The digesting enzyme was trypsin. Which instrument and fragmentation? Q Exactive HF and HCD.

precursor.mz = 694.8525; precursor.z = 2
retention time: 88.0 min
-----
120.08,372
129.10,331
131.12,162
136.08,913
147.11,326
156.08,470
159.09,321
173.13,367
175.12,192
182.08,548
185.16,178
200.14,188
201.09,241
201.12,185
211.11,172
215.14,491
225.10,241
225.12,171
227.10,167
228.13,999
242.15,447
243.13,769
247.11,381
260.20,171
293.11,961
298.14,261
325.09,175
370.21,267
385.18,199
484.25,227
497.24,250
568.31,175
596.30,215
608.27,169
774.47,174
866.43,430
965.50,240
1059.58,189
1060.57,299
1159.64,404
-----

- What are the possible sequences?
  LQQPEAAAGVLEY [confident, 99%]

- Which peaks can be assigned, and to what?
  182.08 → y1
242.15 → b2
370.21 → b3
596.30 → b5
866.43 → b9
965.50 → b10
293.11 → y2-H2O
225.12 → b2-NH3
1060.57 → b11-H2O
568.31 → a5
228.13 → internal AGV
298.14 → internal PEA
497.24 → internal PEAAAG
136.08 → imm. Y

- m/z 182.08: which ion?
  Ion y1 is the peak at m/z 182.08: the last residue (Y), charge 1+.

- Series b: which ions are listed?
  b2, b3, b5, b9 and b10.

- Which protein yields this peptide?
  Serine/threonine-protein kinase mTOR (MTOR, P42345), residues 1423 to 1435.

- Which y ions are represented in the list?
  y1.